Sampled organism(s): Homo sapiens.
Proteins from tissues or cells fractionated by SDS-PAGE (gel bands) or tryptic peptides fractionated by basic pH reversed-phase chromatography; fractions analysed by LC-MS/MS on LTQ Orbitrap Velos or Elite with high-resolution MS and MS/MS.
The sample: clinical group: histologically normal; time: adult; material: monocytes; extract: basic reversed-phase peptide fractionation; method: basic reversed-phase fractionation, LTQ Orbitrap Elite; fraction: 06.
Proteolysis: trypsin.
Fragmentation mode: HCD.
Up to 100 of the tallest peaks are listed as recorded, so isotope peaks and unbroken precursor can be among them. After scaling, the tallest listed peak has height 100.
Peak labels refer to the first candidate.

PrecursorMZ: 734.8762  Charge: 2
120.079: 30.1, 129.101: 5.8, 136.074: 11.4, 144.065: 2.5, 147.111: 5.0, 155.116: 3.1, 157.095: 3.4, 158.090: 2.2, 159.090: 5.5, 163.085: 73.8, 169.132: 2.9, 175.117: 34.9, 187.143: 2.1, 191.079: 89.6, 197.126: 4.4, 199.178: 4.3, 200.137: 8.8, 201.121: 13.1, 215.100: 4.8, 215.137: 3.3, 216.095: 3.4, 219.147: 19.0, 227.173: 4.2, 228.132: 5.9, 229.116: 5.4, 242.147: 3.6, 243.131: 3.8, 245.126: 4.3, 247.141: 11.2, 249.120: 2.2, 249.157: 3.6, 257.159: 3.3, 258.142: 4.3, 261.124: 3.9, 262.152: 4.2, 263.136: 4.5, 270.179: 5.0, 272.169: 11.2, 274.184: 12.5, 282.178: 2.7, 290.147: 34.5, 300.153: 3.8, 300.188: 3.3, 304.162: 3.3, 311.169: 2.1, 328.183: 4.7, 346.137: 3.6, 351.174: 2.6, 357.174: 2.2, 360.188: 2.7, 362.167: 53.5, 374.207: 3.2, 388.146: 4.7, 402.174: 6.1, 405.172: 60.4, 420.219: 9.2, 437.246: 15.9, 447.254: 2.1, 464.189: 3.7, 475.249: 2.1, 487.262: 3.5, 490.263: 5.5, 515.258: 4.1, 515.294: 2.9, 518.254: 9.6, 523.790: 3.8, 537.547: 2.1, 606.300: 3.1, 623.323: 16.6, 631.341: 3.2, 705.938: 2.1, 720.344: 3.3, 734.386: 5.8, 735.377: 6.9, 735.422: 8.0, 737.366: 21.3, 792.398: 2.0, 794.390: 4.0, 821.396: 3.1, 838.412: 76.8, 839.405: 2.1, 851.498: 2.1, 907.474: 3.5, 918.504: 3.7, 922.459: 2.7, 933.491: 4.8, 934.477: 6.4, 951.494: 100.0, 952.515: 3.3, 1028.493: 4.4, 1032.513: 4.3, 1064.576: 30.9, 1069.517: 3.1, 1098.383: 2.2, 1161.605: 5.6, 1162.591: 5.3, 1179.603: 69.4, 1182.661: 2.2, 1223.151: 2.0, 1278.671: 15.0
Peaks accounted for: 175.117 [y1 +R]; 274.184 [y2 +V]; 437.246 [y3 +Y]; 623.323 [y4 +W]; 737.366 [y5 +N]; 838.412 [y6 +T]; 951.494 [y7 +L]; 1064.576 [y8 +I]; 1179.603 [y9 +D]; 1278.671 [y10 +V]; 191.079 [b1 +(carb)-F]; 290.147 [b2 +V]; 405.172 [b3 +D]; 518.254 [b4 +I]; 631.341 [b5 +L]; 1032.513 [b8 +TNW]; 158.090 [y1-NH3]; 257.159 [y2-NH3]; 420.219 [y3-NH3]; 606.300 [y4-NH3]; 720.344 [y5-NH3]; 933.491 [y7-H2O]; 934.477 [y7-NH3]; 523.790 [y8-H2O^2+]; 163.085 [a1]; 262.152 [a2]; 490.263 [a4]; 187.143 [LT-CO internal]; 197.126 [LT-H2O internal]; 199.178 [IL-CO internal]; 201.121 [DI-CO internal]; 215.100 [VD internal]; 215.137 [LT internal]; 216.095 [TN internal]; 227.173 [IL internal]; 229.116 [DI internal]; 263.136 [YV internal]; 328.183 [VDI internal]; 402.174 [TNW internal]; 464.189 [NWY internal]; 515.258 [LTNW internal]; 120.079 [immonium F]; 136.074 [immonium Y]; 159.090 [immonium W]
Top hit: (carb)-FVDILTNWYVR
Confidence: fairly confident, 90%
Elemental formula: C70H101N17O18 | Theoretical neutral mass: 1467.7510 Da | Protein: Isoleucine--tRNA ligase, cytoplasmic (IARS1, P41252) | Organism: Homo sapiens | Measured neutral mass: 1467.738 Da